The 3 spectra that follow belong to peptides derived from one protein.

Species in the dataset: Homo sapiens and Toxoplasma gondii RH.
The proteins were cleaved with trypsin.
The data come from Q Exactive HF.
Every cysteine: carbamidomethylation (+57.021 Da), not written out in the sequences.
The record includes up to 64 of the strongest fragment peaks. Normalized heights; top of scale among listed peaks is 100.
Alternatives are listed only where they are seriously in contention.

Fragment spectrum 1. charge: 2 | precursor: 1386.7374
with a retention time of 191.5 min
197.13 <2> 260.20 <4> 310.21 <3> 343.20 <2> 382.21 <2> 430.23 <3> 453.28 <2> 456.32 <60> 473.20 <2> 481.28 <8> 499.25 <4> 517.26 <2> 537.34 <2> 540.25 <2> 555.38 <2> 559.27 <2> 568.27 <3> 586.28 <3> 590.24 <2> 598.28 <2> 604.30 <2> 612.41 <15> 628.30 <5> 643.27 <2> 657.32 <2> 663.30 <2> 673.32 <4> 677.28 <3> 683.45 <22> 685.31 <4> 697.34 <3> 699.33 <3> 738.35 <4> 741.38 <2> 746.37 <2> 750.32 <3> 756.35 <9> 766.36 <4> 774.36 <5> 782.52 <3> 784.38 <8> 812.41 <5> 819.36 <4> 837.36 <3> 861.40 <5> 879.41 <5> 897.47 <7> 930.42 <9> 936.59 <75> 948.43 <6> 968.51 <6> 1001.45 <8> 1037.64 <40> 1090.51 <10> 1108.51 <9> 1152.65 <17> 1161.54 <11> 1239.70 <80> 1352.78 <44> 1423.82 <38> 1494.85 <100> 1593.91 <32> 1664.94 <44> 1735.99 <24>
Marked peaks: 260.20 (y2 +IK), 456.32 (y4 +PV), 555.38 (y5 +V), 612.41 (y6 +G), 683.45 (y7 +A), 782.52 (y8 +V), 936.59 (y10 +PG), 1037.64 (y11 +T), 1152.65 (y12 +D), 1239.70 (y13 +S), 1352.78 (y14 +I), 1423.82 (y15 +A), 1494.85 (y16 +A), 1593.91 (y17 +V), 1735.99 (y19 +AA), 343.20 (b4), 430.23 (b5 +S), 517.26 (b6 +S), 604.30 (b7 +S), 879.41 (b10 +STS), 1108.51 (b13 +SAA), 499.25 (b6-H2O), 586.28 (b7-H2O), 673.32 (b8-H2O), 774.36 (b9-H2O), 861.40 (b10-H2O), 948.43 (b11-H2O), 1090.51 (b13-H2O), 1161.54 (b14-H2O), 197.13 (VP internal), 310.21 (PVI internal), 382.21 (PGVAG internal), 481.28 (PGVAGV internal)
ID: ASALSSSSTSSAAAVAAISDTPGVAGVPVIK
Confidence in the match: 99%

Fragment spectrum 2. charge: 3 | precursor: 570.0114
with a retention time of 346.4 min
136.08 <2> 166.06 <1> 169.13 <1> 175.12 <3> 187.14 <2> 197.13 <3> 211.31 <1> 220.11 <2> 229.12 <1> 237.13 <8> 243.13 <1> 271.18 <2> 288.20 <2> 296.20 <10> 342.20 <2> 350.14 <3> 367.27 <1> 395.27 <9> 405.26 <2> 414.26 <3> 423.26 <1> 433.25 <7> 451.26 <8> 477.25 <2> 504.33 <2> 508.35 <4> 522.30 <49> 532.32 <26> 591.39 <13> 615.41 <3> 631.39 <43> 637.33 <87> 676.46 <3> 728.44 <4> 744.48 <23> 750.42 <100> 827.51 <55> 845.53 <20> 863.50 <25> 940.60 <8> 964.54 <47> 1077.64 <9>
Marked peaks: 175.12 (y1 +R), 288.20 (y2 +L), 451.26 (y3 +Y), 522.30 (y4 +A), 637.33 (y5 +D), 750.42 (y6 +L), 863.50 (y7 +I), 964.54 (y8 +T), 1077.64 (y9 +L), 237.13 (b2 +VH), 433.25 (b4 +PV), 532.32 (b5 +V), 631.39 (b6 +V), 744.48 (b7 +L), 845.53 (b8 +T), 423.26 (b8 2+), 271.18 (y2-NH3), 827.51 (b8-H2O), 414.26 (b8-H2O 2+), 940.60 (b9-H2O), 405.26 (a4), 504.33 (a5), 169.13 (PV-CO internal), 197.13 (PV internal), 229.12 (LD internal), 296.20 (PVV internal), 342.20 (ILD internal), 350.14 (DAY internal), 395.27 (PVVV internal), 508.35 (PVVVL internal), 136.08 (imm Y)
ID: VHPVVVLTILDAYLR
Confidence in the match: 99%

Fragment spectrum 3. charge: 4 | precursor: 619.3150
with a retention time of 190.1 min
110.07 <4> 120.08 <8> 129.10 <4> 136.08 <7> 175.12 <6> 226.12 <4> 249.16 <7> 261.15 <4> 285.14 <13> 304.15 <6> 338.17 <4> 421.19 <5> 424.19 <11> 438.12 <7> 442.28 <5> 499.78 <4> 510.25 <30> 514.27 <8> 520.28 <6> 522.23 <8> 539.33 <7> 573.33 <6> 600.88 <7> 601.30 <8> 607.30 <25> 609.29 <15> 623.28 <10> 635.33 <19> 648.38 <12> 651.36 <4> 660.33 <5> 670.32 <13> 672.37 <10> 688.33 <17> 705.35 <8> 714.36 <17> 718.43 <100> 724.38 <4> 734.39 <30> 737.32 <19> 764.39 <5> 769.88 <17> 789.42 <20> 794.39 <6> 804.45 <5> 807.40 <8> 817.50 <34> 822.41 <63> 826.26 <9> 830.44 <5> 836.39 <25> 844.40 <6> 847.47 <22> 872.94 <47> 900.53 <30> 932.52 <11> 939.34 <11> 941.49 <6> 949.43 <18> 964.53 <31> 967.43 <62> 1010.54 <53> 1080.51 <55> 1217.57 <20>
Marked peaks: 175.12 (y1 +R), 421.19 (y3 +MD), 522.23 (y4 +T), 623.28 (y5 +T), 737.32 (y6 +N), 836.39 (y7 +V), 967.43 (y8 +M), 1080.51 (y9 +L), 1217.57 (y10 +H), 609.29 (y10 2+), 714.36 (y12 2+ +PI), 285.14 (b2 +FH), 510.25 (b4 +PQ), 607.30 (b5 +P), 304.15 (b5 2+), 949.43 (y8-H2O), 705.35 (y12-H2O 2+), 769.88 (y13-H2O 2+), 110.07 (imm H), 120.08 (imm F)
ID: FHPQPPLTEPIHLMVNTTMDR
Confidence in the match: 99%

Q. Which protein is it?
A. Eukaryotic translation initiation factor 3 subunit 5, putative (BN1205_068970, B9PN38, Toxoplasma gondii).

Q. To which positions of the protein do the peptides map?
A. VHPVVVLTILDAYLR (34-48), FHPQPPLTEPIHLMVNTTMDR (144-164), ASALSSSSTSSAAAVAAISDTPGVAGVPVIK (226-256).

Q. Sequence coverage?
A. 19% of the sequence (67 out of 346 residues).